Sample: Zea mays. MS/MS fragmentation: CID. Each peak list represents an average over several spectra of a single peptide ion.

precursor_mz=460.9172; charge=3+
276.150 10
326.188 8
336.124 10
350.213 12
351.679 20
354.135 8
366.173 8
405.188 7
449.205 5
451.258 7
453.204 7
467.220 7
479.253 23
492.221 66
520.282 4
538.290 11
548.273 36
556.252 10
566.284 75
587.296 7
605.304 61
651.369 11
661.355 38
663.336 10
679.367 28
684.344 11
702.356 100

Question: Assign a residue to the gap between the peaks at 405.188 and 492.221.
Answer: The interval measures 87.033 and matches serine (S), residue mass 87.032.

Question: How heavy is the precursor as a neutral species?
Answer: 1379.730 Da, found by subtracting 1.00728 from the m/z and multiplying the difference by 3.

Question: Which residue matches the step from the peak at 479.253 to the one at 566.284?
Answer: The residue mass of serine (S) is 87.032, which matches the gap of 87.031.

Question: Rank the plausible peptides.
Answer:
1. IVHESIPLSEEK (high)

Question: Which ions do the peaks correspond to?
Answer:
y6 702.356
b5 566.284
y4 492.221
y5 605.304
b6-H2O 661.355
b5-H2O 548.273
b6 679.367
b4 479.253
y6(2+) 351.679
b3 350.213
y6-H2O 684.344
a5 538.290
a6 651.369
int(PLSEE) 556.252
int(HES-H2O) 336.124
y2 276.150
int(HES) 354.135
int(VHE) 366.173
int(HESI) 467.220
a4 451.258
int(VHES) 453.204
y5-H2O 587.296
y3 405.188

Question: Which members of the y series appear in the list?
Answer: y2, y3, y4, y5 and y6.